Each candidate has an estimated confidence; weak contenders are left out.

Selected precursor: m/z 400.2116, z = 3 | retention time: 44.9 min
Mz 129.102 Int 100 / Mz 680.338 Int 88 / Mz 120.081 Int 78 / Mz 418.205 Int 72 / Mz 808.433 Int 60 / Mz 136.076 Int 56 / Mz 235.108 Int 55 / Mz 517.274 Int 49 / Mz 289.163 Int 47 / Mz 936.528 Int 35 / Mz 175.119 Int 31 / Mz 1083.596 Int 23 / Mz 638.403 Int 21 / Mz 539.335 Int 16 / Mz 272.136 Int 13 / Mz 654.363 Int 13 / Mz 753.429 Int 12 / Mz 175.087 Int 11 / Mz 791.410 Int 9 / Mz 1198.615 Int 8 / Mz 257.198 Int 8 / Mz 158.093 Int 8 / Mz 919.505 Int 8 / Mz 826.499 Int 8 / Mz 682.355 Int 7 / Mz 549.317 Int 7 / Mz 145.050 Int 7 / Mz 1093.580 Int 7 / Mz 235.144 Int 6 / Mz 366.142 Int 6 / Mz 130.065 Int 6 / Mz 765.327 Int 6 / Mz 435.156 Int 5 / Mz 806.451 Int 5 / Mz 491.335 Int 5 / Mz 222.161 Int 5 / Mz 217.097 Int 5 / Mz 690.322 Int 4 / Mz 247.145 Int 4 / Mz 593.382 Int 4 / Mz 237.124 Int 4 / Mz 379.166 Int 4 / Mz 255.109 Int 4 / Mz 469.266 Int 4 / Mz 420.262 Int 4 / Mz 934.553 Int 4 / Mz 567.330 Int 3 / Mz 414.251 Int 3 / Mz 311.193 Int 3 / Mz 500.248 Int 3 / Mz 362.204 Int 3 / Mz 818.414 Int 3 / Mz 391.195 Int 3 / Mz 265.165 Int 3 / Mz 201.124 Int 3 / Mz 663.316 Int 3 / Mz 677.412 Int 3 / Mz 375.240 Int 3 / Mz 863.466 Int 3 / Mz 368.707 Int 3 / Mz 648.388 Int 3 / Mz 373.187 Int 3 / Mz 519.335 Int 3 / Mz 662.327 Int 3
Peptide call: DFKKYVENR
How sure: 99%
Modified residues: none
Chemical formula: C54H83N15O16
Monoisotopic mass: 1197.6142 Da
Precursor mass error: -1.0 ppm
Intensity explained: 68%
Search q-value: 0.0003
Taxon: Homo sapiens
Measured neutral mass: 1197.613 Da
Order not fixed by the main ion series: none
Peaks accounted for: 175.119 -> y1+ | 289.163 -> y2+ | 418.205 -> y3+ | 517.274 -> y4+ | 680.338 -> y5+ | 808.433 -> y6+ | 936.528 -> y7+ | 1083.596 -> y8+ | 391.195 -> b3+ | 682.355 -> b5+ | 158.093 -> y1-NH3+ | 272.136 -> y2-NH3+ | 500.248 -> y4-NH3+ | 662.327 -> y5-H2O+ | 663.316 -> y5-NH3+ | 791.410 -> y6-NH3+ | 919.505 -> y7-NH3+ | 373.187 -> b3-H2O+ | 235.108 -> a2+ | 654.363 -> a5+ | 257.198 -> internal KK | 420.262 -> internal KKY | 567.330 -> internal FKKY | 120.081 -> imm. F | 136.076 -> imm. Y

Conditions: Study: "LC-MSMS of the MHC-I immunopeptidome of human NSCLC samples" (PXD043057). This sample is of Homo sapiens origin. The sample: material: lung tumor tissue; clinical group: non-small cell lung carcinoma; extract: MHC class I immunoprecipitation (W6/32), eluted peptides. Keep in mind that nobody digested this sample with a protease before measuring it. MS used: orbitrap.